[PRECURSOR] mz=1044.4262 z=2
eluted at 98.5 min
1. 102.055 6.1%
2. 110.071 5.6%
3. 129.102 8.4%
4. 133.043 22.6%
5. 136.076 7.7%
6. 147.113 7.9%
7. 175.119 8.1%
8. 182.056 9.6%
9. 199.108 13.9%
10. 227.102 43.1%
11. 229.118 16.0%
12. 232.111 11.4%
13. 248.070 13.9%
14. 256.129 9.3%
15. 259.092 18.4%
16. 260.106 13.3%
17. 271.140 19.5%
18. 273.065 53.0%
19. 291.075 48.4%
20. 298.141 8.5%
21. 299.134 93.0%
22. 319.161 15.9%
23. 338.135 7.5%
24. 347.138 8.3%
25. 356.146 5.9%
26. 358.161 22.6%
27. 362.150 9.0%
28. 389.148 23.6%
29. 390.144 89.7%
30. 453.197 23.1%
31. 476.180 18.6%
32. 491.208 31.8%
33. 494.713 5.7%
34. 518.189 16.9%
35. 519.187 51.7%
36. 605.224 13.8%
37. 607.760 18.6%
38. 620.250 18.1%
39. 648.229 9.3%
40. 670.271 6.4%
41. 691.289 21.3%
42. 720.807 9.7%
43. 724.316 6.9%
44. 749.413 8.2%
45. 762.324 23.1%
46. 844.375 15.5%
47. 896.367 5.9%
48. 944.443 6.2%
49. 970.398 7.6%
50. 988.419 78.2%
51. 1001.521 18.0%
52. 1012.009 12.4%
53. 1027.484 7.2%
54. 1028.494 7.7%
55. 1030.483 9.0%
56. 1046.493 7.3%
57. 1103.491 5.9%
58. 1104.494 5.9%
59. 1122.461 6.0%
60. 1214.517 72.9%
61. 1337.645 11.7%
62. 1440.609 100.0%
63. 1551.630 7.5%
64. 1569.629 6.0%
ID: (+43.01)-SC(+57.02)VEEPEPEPEAAEGDGDK
Posterior probability: 99%
Not ruled out: nothing close
Modifications: carbamylation on the N-terminus and carbamidomethylation on C2; Molecular formula: C83H126N22O39S; Calculated mass: 2086.8273 Da; Intensity explained: 72%; Bonds covered: 12 of 18; From protein: Hepatoma-derived growth factor (HDGF, P51858); Position in protein: 107-125; Organism: Homo sapiens; Order taken from the database: S1-C2, P6-E7, P8-E9, P10-E11, G15-D16, G17-D18
What each peak is: 102.055 immonium E, 129.102 y1-H2O, 133.043 immonium C(cam), 147.113 y1, 199.108 int(EP-CO), 227.102 int(EP), 229.118 int(VE), 232.111 int(C(+57.02)V-CO), 259.092 int(EE), 260.106 int(C(+57.02)V), 273.065 b2-H2O, 291.075 b2, 298.141 int(PEA), 319.161 y3, 338.135 int(EEP-H2O), 356.146 int(EEP), 358.161 int(VEE), 362.150 a3, 389.148 int(C(+57.02)VE), 390.144 b3, 453.197 int(EPEP), 491.208 y5, 494.713 y10++, 518.189 int(C(+57.02)VEE), 519.187 b4, 607.760 y12++, 620.250 y6, 648.229 b5, 691.289 y7, 720.807 y14++, 762.324 y8, 988.419 y10, 1214.517 y12, 1440.609 y14, 1551.630 y15-H2O

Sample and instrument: Origin (species): Homo sapiens. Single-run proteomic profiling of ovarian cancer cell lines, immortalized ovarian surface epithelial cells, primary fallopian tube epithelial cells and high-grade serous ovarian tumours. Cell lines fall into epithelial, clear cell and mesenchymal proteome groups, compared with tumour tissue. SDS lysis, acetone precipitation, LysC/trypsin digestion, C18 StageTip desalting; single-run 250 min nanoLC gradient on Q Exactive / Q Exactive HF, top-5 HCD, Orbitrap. Sample details: material: cell line; strain: KURAMOCHI. Proteins were digested with trypsin. Fragmented by HCD.